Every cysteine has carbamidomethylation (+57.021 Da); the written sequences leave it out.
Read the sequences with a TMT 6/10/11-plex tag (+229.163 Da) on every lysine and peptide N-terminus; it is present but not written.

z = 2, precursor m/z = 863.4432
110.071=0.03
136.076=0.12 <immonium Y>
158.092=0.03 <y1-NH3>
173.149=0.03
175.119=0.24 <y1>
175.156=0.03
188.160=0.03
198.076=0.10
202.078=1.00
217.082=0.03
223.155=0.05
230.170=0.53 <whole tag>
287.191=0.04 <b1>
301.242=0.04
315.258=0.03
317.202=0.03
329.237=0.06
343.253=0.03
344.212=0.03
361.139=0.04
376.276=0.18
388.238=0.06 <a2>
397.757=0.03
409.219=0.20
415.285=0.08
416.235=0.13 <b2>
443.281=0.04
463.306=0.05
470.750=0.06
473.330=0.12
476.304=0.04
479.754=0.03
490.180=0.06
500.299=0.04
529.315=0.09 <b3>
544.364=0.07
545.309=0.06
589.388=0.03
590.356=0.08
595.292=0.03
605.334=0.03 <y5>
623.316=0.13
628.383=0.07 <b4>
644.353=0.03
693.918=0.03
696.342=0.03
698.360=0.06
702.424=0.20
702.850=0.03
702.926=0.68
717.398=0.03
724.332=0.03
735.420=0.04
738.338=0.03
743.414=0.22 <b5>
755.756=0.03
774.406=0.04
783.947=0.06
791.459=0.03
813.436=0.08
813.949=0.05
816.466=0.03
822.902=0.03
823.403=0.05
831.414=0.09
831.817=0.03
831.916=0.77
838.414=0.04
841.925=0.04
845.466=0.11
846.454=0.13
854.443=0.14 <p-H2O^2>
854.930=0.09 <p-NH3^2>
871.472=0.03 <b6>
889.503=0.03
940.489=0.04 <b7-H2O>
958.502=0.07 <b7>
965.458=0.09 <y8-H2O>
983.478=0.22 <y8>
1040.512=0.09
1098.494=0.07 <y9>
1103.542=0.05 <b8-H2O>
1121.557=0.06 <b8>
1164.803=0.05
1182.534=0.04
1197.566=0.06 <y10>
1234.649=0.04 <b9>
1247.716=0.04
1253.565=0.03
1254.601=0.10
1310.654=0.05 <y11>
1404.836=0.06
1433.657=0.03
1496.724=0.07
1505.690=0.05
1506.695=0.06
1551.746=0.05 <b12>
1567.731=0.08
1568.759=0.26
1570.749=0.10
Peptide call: GEIVN[+0.9840]QSYLTSER
Reliability: firm
Modifications: deamidation on N5 | Elemental formula: C71[13C]4H121N18[15N]O27 | Theoretical neutral mass: 1724.8784 Da | Precursor mass error: -3.8 ppm | Cleavages seen: 10 of 12 | Source protein: Elongation factor 4 (lepA, A0A411DS79) | Observed mass: 1724.872 Da | Order not fixed by the main ion series: T10-E12

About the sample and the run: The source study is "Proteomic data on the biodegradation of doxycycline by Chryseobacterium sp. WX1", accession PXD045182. Organism: Chryseobacterium sp. P567. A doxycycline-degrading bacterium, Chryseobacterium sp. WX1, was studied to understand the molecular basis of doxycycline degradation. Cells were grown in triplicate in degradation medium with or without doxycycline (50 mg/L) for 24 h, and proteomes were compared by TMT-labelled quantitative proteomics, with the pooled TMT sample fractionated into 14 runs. Experimental condition: strain: WX1; material: cells; time: 24 h; medium: doxycycline degradation medium. The peptides come from proteins digested with trypsin. Fragment spectra were generated by HCD and measured on Orbitrap Exploris 480.